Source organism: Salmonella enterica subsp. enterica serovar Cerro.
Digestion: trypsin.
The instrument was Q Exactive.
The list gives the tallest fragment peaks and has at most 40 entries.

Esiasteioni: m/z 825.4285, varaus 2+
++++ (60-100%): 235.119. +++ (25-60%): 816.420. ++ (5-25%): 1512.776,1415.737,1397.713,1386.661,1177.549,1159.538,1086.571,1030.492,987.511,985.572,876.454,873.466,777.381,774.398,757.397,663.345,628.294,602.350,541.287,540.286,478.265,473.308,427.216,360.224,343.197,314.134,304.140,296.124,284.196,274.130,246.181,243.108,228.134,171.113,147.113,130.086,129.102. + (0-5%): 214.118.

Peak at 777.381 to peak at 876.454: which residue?
The interval measures 99.073 and matches valine (V), residue mass 99.068.

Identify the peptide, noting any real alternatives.
HPSEIVNVGDEINVK, 99%

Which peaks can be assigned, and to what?
147.113	y1
246.181	y2
360.224	y3
473.308	y4
602.350	y5
774.398	y7
873.466	y8
987.511	y9
1086.571	y10
1415.737	y13
1512.776	y14
235.119	b2
663.345	b6
777.381	b7
876.454	b8
1177.549	b11
129.102	y1-H2O
130.086	y1-NH3
343.197	y3-NH3
1397.713	y13-H2O
304.140	b3-H2O
1030.492	b10-H2O
1159.538	b11-H2O
1386.661	b13-H2O
816.420	precursor-H2O 2+
214.118	int(VN)
228.134	int(IN)
296.124	int(PSE-H2O)
314.134	int(PSE)
427.216	int(PSEI)